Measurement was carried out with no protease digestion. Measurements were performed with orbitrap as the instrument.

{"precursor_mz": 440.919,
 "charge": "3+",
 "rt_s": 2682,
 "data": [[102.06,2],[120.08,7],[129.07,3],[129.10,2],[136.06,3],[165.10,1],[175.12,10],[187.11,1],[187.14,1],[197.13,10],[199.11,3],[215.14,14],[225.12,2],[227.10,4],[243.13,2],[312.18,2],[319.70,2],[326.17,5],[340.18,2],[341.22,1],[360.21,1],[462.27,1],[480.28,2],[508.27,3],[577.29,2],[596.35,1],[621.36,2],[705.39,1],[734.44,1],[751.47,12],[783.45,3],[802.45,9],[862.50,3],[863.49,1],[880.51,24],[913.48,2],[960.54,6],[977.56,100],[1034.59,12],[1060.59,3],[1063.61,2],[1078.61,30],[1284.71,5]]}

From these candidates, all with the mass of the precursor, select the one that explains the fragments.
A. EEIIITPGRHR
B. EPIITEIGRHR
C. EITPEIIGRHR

The answer is C.

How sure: confident
Assignments: 175.12 (y1), 312.18 (y2), 319.70 (y5^2), 751.47 (y6), 880.51 (y7), 977.56 (y8), 1078.61 (y9), 360.21 (y9^3), 596.35 (y10^2), 243.13 (b2), 508.27 (y4-17), 621.36 (y5-17), 734.44 (y6-17), 862.50 (y7-18), 863.49 (y7-17), 960.54 (y8-17), 480.28 (y8-18^2), 225.12 (b2-18), 326.17 (b3-18), 102.06 (a1), 215.14 (a2), 199.11 (TP internal), 227.10 (PE internal), 340.18 (PEI internal)